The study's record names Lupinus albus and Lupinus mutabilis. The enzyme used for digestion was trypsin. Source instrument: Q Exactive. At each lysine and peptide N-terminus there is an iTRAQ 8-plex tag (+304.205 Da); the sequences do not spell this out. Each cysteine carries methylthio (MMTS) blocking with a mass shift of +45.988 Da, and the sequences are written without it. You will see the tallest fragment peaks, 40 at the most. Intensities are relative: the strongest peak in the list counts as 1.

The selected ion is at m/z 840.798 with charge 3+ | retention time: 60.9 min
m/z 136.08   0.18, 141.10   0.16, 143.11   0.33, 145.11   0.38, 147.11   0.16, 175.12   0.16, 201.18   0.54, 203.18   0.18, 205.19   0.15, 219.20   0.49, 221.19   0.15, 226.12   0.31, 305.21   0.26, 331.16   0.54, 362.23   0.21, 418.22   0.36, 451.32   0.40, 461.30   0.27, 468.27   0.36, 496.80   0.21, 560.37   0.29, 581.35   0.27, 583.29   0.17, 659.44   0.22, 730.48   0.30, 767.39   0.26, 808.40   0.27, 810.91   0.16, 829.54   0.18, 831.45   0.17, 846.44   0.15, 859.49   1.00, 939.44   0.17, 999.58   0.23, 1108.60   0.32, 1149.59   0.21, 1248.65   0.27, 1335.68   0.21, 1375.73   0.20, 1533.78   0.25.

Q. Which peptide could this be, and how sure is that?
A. GVVVAVASPDDVDAANKER (confidence 0.99)

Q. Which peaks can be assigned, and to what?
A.
| m/z | ion |
|---|---|
| 496.80 | y6^2+ |
| 1533.78 | y11 |
| 767.39 | y11^2+ |
| 810.91 | y12^2+ |
| 846.44 | y13^2+ |
| 362.23 | b1 |
| 461.30 | b2 |
| 560.37 | b3 |
| 659.44 | b4 |
| 730.48 | b5 |
| 829.54 | b6 |

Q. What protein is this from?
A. Putative metalloenzyme, LuxS/M16 peptidase, peptidase M16C associated (Lalb_Chr16g0376231, A0A6A5MJZ8, Lupinus albus), residues 1060 to 1078.

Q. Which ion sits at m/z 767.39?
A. m/z 767.39 is y11^2+: the last 11 residues (PDDVDAANKER), charge 2+.

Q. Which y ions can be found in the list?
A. y6, y11, y12 and y13.